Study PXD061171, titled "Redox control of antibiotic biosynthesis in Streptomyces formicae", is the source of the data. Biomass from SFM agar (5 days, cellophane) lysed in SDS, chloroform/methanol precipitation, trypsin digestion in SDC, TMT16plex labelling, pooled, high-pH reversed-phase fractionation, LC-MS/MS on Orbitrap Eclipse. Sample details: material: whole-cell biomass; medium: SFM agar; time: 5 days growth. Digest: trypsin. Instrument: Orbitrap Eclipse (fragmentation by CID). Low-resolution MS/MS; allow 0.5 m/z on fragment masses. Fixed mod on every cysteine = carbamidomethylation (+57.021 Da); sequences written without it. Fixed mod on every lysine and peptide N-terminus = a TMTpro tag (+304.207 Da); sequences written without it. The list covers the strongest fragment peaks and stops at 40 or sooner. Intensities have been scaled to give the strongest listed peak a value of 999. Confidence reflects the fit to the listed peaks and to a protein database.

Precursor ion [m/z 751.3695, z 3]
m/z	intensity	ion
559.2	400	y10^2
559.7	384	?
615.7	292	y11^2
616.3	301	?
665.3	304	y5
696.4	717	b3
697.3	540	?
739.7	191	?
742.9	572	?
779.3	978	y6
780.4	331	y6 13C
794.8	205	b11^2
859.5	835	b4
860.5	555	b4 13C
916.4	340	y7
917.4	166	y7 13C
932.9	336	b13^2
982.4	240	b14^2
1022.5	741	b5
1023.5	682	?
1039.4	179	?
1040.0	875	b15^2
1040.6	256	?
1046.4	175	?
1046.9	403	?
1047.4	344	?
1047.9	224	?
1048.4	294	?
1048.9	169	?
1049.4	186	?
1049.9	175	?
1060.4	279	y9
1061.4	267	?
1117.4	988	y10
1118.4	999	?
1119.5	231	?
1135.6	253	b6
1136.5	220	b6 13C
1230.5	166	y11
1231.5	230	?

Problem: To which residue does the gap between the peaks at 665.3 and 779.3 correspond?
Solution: It works out to 114.0, which fits asparagine (N) (residue mass 114.0).

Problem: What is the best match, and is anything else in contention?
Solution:
* IYDYYLGGSHNFEVDR (confidence 0.99)

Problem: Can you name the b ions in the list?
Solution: b3, b4, b5, b6, b11, b13, b14 and b15.

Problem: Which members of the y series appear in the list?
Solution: y5, y6, y7, y9, y10 and y11.